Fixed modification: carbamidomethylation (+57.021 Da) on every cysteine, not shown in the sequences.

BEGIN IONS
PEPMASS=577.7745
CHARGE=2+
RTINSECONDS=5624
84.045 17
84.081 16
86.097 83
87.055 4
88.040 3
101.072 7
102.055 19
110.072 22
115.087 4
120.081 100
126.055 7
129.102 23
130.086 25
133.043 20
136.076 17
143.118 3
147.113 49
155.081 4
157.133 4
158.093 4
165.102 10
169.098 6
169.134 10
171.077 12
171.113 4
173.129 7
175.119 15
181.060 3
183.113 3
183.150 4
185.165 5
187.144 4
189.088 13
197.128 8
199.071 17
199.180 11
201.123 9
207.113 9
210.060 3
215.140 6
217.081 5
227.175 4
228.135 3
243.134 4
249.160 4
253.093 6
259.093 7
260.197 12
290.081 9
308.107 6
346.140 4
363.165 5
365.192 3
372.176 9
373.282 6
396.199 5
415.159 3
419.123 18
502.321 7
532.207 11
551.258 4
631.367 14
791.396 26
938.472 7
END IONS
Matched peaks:
147.113,y1
260.197,y2
373.282,y3
502.321,y4
631.367,y5
791.396,y6
396.199,y6++
938.472,y7
217.081,b2
129.102,y1-H2O
130.086,y1-NH3
199.071,b2-H2O
346.140,b3-H2O
102.055,a1
189.088,a2
199.180,int. LI-CO
215.140,int. EL-CO
227.175,int. LI
243.134,int. EL
259.093,int. EE
290.081,int. CE
308.107,int. FC
372.176,int. EEL
419.123,int. CEE
532.207,int. CEEL
84.045,immonium E-H2O
84.081,immonium K-NH3
86.097,immonium L/I
120.081,immonium F
133.043,immonium C(cam)
Best match: ESFCEELIK (prob. 99%)
Mods: only the fixed ones | Molecular formula: C50H79N11O18S | Theoretical neutral mass: 1153.5325 Da | Mass error: +1.7 ppm | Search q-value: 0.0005 | Source protein: Saposin B-type domain-containing protein (spp-13, O17387) | Residues whose order the peaks leave open: E1-S2

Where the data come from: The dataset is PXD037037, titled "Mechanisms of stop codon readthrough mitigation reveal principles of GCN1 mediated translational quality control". The study's record names Caenorhabditis elegans and Homo sapiens. The digestion used trypsin. The peptide ions were fragmented by HCD; the mass spectrometer was Q Exactive HF.